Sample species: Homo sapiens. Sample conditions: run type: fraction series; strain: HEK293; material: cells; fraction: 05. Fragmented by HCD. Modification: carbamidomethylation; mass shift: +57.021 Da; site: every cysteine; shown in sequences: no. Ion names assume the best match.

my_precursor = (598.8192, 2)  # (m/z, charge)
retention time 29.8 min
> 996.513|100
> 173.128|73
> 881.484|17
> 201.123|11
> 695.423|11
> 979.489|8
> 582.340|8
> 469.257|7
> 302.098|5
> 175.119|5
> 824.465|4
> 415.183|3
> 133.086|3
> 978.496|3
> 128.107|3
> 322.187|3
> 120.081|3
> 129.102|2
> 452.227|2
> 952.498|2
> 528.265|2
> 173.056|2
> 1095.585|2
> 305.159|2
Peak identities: 120.081 is immonium F | 173.056 is int N(+0.98)G | 173.128 is a_2 | 175.119 is y_1 | 201.123 is b_2 | 302.098 is int N(+0.98)GE | 305.159 is y_2-NH3 | 322.187 is y_2 | 415.183 is int N(+0.98)GEL | 452.227 is y_3-NH3 | 469.257 is y_3 | 582.340 is y_4 | 695.423 is y_5 | 824.465 is y_6 | 881.484 is y_7 | 978.496 is y_8-H2O | 979.489 is y_8-NH3 | 996.513 is y_8 | 1095.585 is y_9
Candidates, best first:
1. TVN(+0.98)GELLFFR, 0.99
Chemical formula: C56H85N13O16; Precursor mass error: +0.1 ppm; Intensity explained: 96%; Measured neutral mass: 1195.624 Da; Residues whose order the peaks leave open: none